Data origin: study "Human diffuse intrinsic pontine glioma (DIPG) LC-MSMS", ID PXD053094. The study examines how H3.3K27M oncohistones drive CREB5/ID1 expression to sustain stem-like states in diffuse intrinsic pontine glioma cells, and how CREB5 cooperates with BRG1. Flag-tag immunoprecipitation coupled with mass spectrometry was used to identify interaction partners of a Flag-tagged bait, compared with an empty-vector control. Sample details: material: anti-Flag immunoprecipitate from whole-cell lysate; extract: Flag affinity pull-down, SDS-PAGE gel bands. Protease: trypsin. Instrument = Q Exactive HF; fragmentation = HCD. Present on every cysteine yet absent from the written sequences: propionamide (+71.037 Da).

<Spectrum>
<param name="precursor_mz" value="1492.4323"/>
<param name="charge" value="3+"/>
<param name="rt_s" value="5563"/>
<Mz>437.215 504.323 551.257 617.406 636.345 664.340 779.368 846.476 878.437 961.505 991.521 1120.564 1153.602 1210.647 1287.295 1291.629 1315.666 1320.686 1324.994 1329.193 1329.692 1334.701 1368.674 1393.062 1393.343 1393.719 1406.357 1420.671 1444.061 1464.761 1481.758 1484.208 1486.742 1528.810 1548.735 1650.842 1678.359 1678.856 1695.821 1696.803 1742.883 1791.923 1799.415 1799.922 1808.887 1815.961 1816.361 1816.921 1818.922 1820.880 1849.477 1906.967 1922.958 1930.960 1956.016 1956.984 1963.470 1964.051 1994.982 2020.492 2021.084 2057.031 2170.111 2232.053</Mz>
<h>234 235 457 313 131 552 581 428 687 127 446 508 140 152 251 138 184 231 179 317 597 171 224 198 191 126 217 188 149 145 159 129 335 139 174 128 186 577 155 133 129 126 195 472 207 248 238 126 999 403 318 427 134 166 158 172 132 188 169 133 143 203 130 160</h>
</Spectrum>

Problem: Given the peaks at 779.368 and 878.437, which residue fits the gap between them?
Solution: Observed 99.069, residue mass 99.068, matched to valine (V).

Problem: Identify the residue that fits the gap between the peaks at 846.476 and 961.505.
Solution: The observed gap, 115.029, agrees with the residue mass of aspartate (D), 115.027.

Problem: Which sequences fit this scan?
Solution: LGEHNIDVLEGNEQFINAAKIITHPNFNGNTLDNDIMLIK
How sure: 0.99

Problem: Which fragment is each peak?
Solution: 437.215 b4 | 504.323 y4 | 551.257 b5 | 617.406 y5 | 636.345 y11-18^2 | 664.340 b6 | 779.368 b7 | 846.476 y7 | 878.437 b8 | 961.505 y8 | 991.521 b9 | 1120.564 b10 | 1153.602 b21^2 | 1291.629 b12 | 1320.686 b24-17^2 | 1329.193 b24^2 | 1329.692 b24^2 iso1 | 1420.671 b13 | 1486.742 precursor-17^3 | 1548.735 b14 | 1650.842 b30^2 | 1678.359 y30^2 | 1678.856 y30^2 iso1 | 1742.883 y31^2 | 1799.415 y32^2 | 1799.922 y32^2 iso1 | 1808.887 b16 | 1818.922 y16 | 2057.031 y18 | 2170.111 y19

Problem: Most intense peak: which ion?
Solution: Assignment for m/z 1818.922: y16, i.e. the last 16 residues (PNFNGNTLDNDIMLIK), charge 1+.

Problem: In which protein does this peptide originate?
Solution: Trypsin (P00761, Sus scrofa), residues 58 to 97.